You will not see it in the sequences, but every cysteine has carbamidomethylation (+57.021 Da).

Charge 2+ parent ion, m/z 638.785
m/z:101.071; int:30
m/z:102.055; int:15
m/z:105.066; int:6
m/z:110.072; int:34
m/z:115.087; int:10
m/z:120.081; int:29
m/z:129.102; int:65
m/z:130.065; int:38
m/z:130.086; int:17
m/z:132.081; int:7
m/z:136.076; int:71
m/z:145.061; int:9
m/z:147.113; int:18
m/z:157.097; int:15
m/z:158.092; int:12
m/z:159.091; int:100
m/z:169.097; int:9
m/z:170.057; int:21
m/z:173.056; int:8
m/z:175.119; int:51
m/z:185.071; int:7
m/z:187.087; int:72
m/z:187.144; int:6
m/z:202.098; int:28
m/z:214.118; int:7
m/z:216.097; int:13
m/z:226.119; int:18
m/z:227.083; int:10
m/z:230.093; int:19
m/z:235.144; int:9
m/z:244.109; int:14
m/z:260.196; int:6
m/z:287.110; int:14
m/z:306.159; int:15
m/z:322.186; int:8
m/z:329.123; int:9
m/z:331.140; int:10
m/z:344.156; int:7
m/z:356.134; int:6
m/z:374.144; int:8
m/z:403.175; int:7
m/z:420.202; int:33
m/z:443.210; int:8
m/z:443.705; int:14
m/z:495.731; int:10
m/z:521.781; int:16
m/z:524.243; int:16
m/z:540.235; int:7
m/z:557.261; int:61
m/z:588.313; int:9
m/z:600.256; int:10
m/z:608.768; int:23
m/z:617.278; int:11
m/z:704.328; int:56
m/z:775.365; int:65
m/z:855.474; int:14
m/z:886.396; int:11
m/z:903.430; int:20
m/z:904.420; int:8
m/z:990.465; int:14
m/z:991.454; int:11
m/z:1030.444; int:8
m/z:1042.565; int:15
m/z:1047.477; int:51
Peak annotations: [(101.071, "imm(Q)"), (110.072, "imm(H)"), (120.081, "imm(F)"), (145.061, "internal GS"), (158.092, "y1-NH3+"), (159.091, "imm(W)"), (175.119, "y1+"), (202.098, "a1+"), (216.097, "internal SQ"), (230.093, "b1+"), (287.110, "b2+"), (306.159, "y2+"), (344.156, "y5-NH3++"), (356.134, "b3-H2O+"), (374.144, "b3+"), (403.175, "y3-NH3+"), (420.202, "y3+"), (443.705, "y7-NH3++"), (495.731, "y8++"), (524.243, "y9++"), (540.235, "y4-NH3+"), (557.261, "y4+"), (704.328, "y5+"), (775.365, "y6+"), (886.396, "y7-NH3+"), (903.430, "y7+"), (990.465, "y8+"), (1030.444, "y9-NH3+"), (1047.477, "y9+")]
Proposed peptide: [Carbamyl]-WGSQAFHNMR
Assignment confidence: 0.99
Lower-ranked matches: none close
Formula: C55H77N19O15S
Monoisotopic mass: 1275.5567 Da
Explained intensity: 55%
Cleavages seen: 9 of 9
From protein: Cytoplasmic aconitate hydratase (ACO1, P21399)
Measured neutral mass: 1275.555 Da

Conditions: The specimen is from Homo sapiens. Sample details: material: lung tissue; clinical group: lung squamous cell carcinoma tumor; method: label-free LC-MS/MS, Q Exactive, basic reversed-phase fractionation; fraction: bRPLC fraction 11. Protein cleavage by trypsin. Fragmented by HCD.